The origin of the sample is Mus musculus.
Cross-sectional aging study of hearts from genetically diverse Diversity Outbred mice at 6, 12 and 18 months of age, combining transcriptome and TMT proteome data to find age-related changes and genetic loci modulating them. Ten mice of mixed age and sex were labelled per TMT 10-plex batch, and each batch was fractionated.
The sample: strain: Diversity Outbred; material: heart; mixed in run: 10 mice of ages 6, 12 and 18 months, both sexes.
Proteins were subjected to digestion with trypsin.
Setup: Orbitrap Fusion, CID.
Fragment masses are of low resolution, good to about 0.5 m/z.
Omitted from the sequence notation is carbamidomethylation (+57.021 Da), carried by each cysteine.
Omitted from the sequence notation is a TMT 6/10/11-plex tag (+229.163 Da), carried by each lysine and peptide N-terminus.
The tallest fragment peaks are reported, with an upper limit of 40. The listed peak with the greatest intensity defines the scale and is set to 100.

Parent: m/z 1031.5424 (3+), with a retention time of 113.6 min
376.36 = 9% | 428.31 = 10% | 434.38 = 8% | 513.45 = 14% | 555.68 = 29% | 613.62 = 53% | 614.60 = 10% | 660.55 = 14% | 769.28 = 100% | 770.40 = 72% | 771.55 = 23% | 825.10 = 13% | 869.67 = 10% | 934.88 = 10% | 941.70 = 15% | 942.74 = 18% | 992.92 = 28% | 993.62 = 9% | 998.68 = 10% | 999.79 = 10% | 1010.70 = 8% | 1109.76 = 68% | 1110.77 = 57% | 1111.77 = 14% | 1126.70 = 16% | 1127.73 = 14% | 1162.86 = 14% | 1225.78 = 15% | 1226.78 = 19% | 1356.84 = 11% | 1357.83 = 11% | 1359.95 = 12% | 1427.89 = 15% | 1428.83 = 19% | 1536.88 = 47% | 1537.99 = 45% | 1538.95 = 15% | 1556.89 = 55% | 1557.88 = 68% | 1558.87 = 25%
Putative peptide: ALNNQPMQVMAEPSNEPAPALFHK
Est. probability: 99%
Runners-up: none found
PTMs: only the fixed ones; Calculated monoisotopic mass: 3091.5989 Da; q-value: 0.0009; Taxon: Mus musculus; Precursor neutral mass: 3091.605 Da; Specificity: one end was not made by the enzyme; Stretches of unproven order: A1-P6, P13-E16, P17-A18, P19-L21
Fragment matches: y12(2+) = 769.28 | y8 = 1109.76 | y8 M+1 = 1110.77 | b12 = 1556.89 | b9(2+) = 613.62 | y12 = 1536.88 | y12 M+1 = 1537.99 | y8(2+) = 555.68 | b16(2+) = 992.92 | b8 = 1126.70 | b9 = 1225.78 | y6 = 941.70 | b11 = 1427.89 | y2 = 513.45 | b8 M+1 = 1127.73 | y3 = 660.55 | b10 = 1356.84 | b10 M+1 = 1357.83 | y15(2+) = 934.88 | b7 = 998.68 | y1 = 376.36 | b6(2+) = 434.38